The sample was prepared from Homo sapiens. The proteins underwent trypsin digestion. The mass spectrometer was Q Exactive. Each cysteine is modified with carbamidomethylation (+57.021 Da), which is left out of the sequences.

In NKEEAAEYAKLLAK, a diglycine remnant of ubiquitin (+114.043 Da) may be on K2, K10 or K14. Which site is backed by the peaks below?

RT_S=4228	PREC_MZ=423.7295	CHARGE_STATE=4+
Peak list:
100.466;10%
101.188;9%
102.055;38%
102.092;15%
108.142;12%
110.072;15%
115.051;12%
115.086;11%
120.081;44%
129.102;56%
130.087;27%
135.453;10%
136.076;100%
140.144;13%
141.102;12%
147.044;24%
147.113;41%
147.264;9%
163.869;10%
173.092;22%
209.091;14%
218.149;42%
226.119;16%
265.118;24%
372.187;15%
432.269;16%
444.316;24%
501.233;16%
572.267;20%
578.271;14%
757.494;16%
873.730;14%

NKEEAAEYAK(+114.04)LLAK, modified at K10. There is a fit between y1 at 147.113, y2 at 218.149 and y4 at 444.316 and K10, and none between y1 at 147.113, y2 at 218.149 and y4 at 444.316 and K14. K10, not K2, is consistent with b4 at 501.233, b5 at 572.267 and y6 at 757.494.

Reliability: secure, 99%
Assigned peaks: y1 at 147.11, y2 at 218.15, y4 at 444.32, y6 at 757.49, b3 at 372.19, b4 at 501.23, b5 at 572.27, y1-H2O at 129.10, y1-NH3 at 130.09, b2-NH3 at 226.12, immonium E at 102.06, immonium Y at 136.08